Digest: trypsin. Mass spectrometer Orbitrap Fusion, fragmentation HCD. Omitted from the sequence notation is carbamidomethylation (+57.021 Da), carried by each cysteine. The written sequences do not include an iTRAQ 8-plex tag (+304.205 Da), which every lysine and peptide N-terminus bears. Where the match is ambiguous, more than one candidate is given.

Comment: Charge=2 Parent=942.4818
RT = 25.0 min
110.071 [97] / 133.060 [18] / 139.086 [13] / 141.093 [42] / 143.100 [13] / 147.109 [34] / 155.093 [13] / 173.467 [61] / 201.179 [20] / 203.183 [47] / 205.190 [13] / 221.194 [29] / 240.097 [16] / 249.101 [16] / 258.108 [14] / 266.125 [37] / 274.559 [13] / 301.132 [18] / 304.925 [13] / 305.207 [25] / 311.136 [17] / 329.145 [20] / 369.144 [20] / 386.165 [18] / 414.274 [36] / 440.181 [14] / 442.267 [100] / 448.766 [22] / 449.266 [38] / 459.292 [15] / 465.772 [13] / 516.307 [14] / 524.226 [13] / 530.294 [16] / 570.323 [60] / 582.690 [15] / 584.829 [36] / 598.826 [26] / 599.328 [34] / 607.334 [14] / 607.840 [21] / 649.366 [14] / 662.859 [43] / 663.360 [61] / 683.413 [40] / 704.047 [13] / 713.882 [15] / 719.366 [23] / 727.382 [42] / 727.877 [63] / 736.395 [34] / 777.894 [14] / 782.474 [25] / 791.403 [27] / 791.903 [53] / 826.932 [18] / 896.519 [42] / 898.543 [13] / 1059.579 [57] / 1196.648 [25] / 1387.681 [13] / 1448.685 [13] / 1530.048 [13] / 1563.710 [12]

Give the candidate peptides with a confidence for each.
HQLVNYHQEQAVN
ID confidence: very strong

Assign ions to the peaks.
133.060 [y1+] | 442.267 [b1+] | 570.323 [b2+] | 683.413 [b3+] | 782.474 [b4+] | 896.519 [b5+] | 1059.579 [b6+] | 530.294 [b6++] | 1196.648 [b7+] | 598.826 [b7++] | 662.859 [b8++] | 727.382 [b9++] | 791.403 [b10++] | 826.932 [b11++] | 414.274 [a1+] | 311.136 [EQA-H2O internal] | 329.145 [EQA internal] | 386.165 [QEQ internal] | 110.071 [H immonium] | 599.328 [b7++ isotope] | 663.360 [b8++ isotope] | 727.877 [b9++ isotope]

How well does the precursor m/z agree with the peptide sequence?
The error is -5.4 ppm relative to the theoretical m/z of 942.4869.

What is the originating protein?
Glycogen debranching enzyme (A0A8D2C351), residues 395 to 407 (not unique: other genes encoding it, 36).

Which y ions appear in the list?
y1.